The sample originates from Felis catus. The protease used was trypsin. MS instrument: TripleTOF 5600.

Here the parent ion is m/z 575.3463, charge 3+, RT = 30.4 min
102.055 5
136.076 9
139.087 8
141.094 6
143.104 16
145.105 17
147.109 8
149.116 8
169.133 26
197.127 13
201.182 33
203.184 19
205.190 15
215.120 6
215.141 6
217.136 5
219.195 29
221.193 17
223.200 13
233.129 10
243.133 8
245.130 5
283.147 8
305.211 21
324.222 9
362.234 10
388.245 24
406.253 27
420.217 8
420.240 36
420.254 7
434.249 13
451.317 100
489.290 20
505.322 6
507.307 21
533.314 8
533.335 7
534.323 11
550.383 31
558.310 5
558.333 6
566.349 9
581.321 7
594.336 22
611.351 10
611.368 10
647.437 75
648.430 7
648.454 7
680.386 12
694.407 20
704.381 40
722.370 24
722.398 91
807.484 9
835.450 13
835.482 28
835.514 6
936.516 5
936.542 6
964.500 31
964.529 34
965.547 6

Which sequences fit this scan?
(itraq8)-TTSQLELPVK(itraq8)
Estimated confidence: secure, 99%

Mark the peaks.
immonium E 102.055, int. PV-CO 169.133, int. PV 197.127, int. LE 243.133, tag ion 305.211, y3²⁺ 324.222, b1 406.253, y1 451.317, b2-H2O 489.290, b2 507.307, y2 550.383, a3 566.349, b3 594.336, y3 647.437, b4-H2O 704.381, b4 722.398, a5 807.484, b5 835.482, b6 964.529

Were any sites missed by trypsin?
No.

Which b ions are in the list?
b1, b2, b3, b4, b5 and b6.